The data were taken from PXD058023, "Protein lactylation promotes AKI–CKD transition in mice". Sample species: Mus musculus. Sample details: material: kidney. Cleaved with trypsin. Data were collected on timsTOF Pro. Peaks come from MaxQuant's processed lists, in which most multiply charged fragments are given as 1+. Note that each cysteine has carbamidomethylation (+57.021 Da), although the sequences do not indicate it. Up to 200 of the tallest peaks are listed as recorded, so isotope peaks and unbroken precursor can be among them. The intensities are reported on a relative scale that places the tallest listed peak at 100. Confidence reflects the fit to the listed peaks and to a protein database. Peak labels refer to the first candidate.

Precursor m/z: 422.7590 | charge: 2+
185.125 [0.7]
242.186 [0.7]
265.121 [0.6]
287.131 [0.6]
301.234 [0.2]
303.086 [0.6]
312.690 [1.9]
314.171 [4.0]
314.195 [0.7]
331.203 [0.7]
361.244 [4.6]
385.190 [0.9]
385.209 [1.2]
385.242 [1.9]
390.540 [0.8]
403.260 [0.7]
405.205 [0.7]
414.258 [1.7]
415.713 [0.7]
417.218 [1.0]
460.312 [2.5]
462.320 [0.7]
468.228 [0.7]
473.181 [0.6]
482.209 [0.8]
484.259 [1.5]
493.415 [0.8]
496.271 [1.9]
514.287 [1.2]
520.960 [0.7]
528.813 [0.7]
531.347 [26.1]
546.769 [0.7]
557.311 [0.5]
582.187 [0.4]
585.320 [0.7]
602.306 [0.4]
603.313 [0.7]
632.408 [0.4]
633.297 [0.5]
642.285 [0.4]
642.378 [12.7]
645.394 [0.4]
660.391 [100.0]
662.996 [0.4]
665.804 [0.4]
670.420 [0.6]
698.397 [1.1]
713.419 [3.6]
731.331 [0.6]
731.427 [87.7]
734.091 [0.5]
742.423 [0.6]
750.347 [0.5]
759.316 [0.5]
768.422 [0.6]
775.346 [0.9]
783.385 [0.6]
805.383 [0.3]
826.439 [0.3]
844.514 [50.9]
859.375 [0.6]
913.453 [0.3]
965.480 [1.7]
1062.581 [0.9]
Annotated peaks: 361.244 [y2 +K[+86.0368]K] | 460.312 [y3 +V] | 531.347 [y4 +A] | 660.391 [y5 +E] | 731.427 [y6 +A] | 185.125 [b2 +IA] | 314.171 [b3 +E] | 385.209 [b4 +A] | 642.378 [y5-H2O] | 713.419 [y6-H2O] | 844.514 [precursor] | 385.242 [int(AVK[+86.0368])] | 514.287 [int(EAVK[+86.0368])]
Peptide call: IAEAVK[+86.0368]K
Estimated probability: 85%
Could also be: nothing close
PTMs: hydroxyisobutyrylation on K6 | Elemental formula: C38H69N9O12 | Precursor mass error: -3.7 ppm | Bond coverage: 5 of 6 | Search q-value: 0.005 | Order taken from the database: K6-K7